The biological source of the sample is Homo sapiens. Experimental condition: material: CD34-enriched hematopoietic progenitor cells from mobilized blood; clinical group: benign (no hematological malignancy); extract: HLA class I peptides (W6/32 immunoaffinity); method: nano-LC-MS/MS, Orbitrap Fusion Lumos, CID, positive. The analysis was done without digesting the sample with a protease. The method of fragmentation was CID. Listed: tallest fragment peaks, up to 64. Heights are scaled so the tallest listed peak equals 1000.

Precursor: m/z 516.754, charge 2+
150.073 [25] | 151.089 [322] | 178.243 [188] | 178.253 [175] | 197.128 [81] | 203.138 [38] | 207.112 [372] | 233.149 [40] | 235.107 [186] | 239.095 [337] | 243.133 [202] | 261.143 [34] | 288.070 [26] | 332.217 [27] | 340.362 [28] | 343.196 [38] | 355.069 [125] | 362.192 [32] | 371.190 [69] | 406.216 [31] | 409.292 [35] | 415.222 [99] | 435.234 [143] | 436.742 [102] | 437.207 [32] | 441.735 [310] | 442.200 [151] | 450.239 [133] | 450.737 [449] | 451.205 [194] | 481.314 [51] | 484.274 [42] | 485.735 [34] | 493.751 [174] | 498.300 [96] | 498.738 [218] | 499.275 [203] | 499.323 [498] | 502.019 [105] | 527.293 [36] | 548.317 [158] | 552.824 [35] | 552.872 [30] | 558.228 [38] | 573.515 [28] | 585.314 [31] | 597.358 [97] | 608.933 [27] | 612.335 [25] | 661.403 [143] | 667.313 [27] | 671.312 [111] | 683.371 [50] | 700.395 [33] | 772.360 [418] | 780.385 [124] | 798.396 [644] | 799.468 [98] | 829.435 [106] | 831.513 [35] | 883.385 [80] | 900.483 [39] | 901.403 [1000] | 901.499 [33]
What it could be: {"SFDAHLTEL": "very high, 99%"}
Modified residues: none
Calculated mass: 1031.4924 Da
Intensity explained: 41%
Bond coverage: 7 of 8
Protein's organism: Homo sapiens
Precursor neutral mass: 1031.493 Da
Ions assigned: a2 at 207.112, b2 at 235.107, y2-H2O at 243.133, y2 at 261.143, y3 at 362.192, b8-H2O 2+ at 442.200, b8 2+ at 451.205, b5 at 558.228, y5 at 612.335, b6 at 671.312, y6 at 683.371, b7 at 772.360, y7-H2O at 780.385, y7 at 798.396, b8-H2O at 883.385, b8 at 901.403